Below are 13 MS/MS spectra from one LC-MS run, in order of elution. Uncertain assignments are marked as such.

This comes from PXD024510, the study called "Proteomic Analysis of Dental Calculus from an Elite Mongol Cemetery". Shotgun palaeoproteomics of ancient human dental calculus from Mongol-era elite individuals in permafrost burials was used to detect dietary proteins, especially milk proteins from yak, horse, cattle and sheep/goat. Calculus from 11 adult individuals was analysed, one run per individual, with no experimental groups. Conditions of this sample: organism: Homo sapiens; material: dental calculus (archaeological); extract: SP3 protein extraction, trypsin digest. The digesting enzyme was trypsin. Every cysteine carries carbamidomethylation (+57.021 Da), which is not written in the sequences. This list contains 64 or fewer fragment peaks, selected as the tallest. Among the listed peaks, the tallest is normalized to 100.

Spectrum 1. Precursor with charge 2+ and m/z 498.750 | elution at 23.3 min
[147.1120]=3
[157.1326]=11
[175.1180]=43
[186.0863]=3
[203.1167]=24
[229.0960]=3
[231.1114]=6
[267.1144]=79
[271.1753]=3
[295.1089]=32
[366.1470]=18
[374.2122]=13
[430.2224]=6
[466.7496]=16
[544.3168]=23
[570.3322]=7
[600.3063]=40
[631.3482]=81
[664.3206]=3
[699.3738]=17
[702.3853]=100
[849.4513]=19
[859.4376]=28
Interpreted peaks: {"175.1180": "y(1)", "374.2122": "y(3)", "544.3168": "y(5)", "631.3482": "y(6)", "702.3853": "y(7)", "849.4513": "y(8)", "295.1089": "b(2)", "366.1470": "b(3)", "231.1114": "b(2)-CH4SO", "267.1144": "a(2)", "466.7496": "precursor-CH4SO++"}
Candidate: M[+15.9949]FASGLAQR, fairly confident
Calculated mass: 995.4859 Da

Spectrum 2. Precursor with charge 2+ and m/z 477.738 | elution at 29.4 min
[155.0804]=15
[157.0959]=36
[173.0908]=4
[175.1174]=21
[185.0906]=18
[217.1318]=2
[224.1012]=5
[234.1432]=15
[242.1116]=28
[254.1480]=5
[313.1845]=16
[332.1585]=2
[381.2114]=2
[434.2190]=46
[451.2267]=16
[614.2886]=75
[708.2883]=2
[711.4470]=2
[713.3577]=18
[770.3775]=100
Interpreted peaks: {"175.1174": "y(1)", "451.2267": "y(3)", "614.2886": "y(4)", "713.3577": "y(5)", "770.3775": "y(6)", "434.2190": "y(7)++", "185.0906": "b(2)", "242.1116": "b(3)", "224.1012": "b(3)-H2O", "157.0959": "a(2)", "155.0804": "PG internal", "254.1480": "PGV internal"}
Candidate: SPGVYFER, fairly confident
Calculated mass: 953.4607 Da

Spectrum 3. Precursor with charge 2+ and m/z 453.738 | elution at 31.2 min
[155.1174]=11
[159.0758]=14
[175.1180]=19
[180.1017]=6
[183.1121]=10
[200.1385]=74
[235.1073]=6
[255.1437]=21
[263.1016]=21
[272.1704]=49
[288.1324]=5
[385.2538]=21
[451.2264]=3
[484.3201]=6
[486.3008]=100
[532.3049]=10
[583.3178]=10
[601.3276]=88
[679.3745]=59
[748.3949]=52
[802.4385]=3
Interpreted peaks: {"175.1180": "y(1)", "272.1704": "y(2)", "385.2538": "y(3)", "486.3008": "y(4)", "601.3276": "y(5)", "748.3949": "y(6)", "159.0758": "b(2)", "255.1437": "y(2)-NH3", "583.3178": "y(5)-H2O", "288.1324": "b(3)-H2O", "235.1073": "FD-CO internal", "263.1016": "FD internal"}
Candidate: GTFDTIPR, confident
Calculated mass: 905.4607 Da

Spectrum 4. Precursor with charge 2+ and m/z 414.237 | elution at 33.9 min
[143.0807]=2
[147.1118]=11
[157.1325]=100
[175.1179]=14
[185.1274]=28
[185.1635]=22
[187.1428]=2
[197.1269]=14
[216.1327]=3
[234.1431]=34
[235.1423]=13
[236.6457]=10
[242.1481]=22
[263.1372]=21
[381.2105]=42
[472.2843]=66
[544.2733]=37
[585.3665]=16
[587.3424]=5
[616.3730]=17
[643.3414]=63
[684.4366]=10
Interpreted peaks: {"147.1118": "y(1)", "234.1431": "y(2)", "381.2105": "y(3)", "544.2733": "y(4)", "643.3414": "y(5)", "185.1274": "b(2)", "216.1327": "y(2)-H2O", "157.1325": "a(2)", "235.1423": "VY-CO internal", "263.1372": "VY internal"}
Candidate: AIVYFSK, tentative; or ALVYFSK, tentative

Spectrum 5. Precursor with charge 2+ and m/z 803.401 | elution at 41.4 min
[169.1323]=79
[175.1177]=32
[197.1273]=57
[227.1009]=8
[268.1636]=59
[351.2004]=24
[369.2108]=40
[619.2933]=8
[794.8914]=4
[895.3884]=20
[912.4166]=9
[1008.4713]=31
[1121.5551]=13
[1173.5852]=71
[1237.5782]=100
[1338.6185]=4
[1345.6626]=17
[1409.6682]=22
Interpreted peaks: {"175.1177": "y(1)", "912.4166": "y(7)", "1237.5782": "y(10)", "619.2933": "y(10)++", "1338.6185": "y(11)", "1409.6682": "y(12)", "197.1273": "b(2)", "268.1636": "b(3)", "369.2108": "b(4)", "895.3884": "y(7)-NH3", "1173.5852": "y(10)-CH4SO", "1345.6626": "y(12)-CH4SO", "351.2004": "b(4)-H2O", "169.1323": "a(2)", "227.1009": "PE internal"}
Candidate: PVATPEVYAQM[+15.9949]IDR, tentative; or PVATPEVYAQM[+15.9949]LDR, doubtful

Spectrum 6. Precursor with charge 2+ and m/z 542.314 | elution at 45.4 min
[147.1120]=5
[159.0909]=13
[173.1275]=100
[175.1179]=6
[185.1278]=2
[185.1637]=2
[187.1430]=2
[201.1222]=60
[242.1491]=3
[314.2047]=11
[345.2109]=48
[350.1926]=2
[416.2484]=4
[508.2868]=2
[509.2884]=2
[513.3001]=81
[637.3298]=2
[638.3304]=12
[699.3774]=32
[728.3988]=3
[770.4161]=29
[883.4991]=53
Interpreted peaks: none
Candidate: none found

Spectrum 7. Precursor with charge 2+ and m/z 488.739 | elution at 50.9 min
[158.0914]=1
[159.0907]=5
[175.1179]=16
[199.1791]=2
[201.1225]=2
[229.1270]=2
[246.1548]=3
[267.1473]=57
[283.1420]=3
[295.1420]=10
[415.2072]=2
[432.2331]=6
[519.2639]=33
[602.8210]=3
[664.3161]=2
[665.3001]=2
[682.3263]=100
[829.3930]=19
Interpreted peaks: {"175.1179": "y(1)", "246.1548": "y(2)", "432.2331": "y(3)", "519.2639": "y(4)", "682.3263": "y(5)", "829.3930": "y(6)", "295.1420": "b(2)", "158.0914": "y(1)-NH3", "229.1270": "y(2)-NH3", "664.3161": "y(5)-H2O", "665.3001": "y(5)-NH3", "267.1473": "a(2)", "159.0907": "W immonium"}
Candidate: FFYSWAR, confident
Calculated mass: 975.4603 Da

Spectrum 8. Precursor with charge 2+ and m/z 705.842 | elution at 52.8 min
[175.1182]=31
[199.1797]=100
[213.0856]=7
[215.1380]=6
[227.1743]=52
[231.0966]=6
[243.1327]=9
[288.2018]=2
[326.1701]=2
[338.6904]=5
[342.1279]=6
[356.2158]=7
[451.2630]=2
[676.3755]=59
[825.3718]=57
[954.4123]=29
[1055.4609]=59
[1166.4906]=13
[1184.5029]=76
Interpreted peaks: none
Candidate: not identified

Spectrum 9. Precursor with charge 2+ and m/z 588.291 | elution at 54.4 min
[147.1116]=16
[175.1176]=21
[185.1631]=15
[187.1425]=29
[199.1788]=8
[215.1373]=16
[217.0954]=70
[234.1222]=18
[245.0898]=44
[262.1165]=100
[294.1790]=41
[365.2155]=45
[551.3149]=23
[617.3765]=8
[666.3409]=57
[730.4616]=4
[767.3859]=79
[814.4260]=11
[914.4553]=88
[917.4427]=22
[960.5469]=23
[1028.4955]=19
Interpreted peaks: none
Candidate: unknown

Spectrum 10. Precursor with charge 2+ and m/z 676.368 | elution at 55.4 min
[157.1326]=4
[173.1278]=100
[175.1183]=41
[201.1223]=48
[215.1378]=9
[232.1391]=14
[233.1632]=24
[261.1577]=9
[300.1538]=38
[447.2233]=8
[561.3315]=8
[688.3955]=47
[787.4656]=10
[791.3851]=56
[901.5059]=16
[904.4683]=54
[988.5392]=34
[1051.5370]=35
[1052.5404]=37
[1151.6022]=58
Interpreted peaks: {"175.1183": "y(1)", "232.1391": "y(2)", "688.3955": "y(6)", "787.4656": "y(7)", "901.5059": "y(8)", "988.5392": "y(9)", "1151.6022": "y(10)", "201.1223": "b(2)", "173.1278": "a(2)"}
Candidate: TVYSNVTELIGR, confident
Calculated mass: 1350.7143 Da

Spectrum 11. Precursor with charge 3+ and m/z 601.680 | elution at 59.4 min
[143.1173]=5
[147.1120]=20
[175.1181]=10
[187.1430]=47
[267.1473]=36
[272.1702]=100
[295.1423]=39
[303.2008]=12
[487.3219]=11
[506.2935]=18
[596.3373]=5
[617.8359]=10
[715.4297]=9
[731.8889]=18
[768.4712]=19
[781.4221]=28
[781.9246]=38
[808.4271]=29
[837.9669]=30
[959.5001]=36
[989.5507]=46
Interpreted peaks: {"147.1120": "y(1)", "303.2008": "y(3)", "487.3219": "y(5)", "715.4297": "y(7)", "959.5001": "y(9)", "617.8359": "y(11)++", "731.8889": "y(13)++", "781.4221": "y(14)++", "837.9669": "y(15)++", "781.9246": "y(14)++ M+1"}
Candidate: KLVVEFKDELDALGVK, confident
Calculated mass: 1802.0190 Da

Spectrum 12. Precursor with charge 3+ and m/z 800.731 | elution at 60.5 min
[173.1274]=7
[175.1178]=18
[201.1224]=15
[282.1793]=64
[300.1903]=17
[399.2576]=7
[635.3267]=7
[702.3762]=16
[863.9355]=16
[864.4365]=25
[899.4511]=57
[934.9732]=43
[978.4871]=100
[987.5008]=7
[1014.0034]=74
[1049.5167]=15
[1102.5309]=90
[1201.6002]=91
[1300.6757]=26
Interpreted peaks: {"635.3267": "y(10)++", "863.9355": "y(15)++", "899.4511": "y(16)++", "934.9732": "y(17)++", "978.4871": "y(18)++", "1014.0034": "y(19)++", "1049.5167": "y(20)++", "399.2576": "y(4)-NH3", "864.4365": "y(15)++ M+1"}
Candidate: GASSAASAASAAIDHVRDWCLGVK, fairly confident
Calculated mass: 2399.1652 Da

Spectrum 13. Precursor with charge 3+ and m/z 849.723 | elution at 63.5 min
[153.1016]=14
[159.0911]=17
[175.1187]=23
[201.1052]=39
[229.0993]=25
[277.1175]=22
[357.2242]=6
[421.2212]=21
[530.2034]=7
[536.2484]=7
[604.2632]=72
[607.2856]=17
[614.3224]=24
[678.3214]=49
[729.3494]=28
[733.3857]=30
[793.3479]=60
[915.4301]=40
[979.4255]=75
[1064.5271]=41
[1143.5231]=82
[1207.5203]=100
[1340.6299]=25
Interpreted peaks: {"175.1187": "y(1)", "421.2212": "y(3)", "536.2484": "y(4)", "607.2856": "y(5)", "678.3214": "y(6)", "793.3479": "y(7)", "979.4255": "y(8)", "1207.5203": "y(10)", "604.2632": "y(10)++", "733.3857": "b(7)", "1064.5271": "b(10)", "1340.6299": "b(12)", "357.2242": "y(3)-CH4SO", "614.3224": "y(6)-CH4SO", "729.3494": "y(7)-CH4SO", "915.4301": "y(8)-CH4SO", "1143.5231": "y(10)-CH4SO", "201.1052": "PM-CO internal", "229.0993": "PM internal", "277.1175": "EF internal", "530.2034": "PMWD internal", "159.0911": "W immonium"}
Candidate: TAAKDFVTTEFEPMWDAADVM[+15.9949]R, fairly confident
Calculated mass: 2546.1458 Da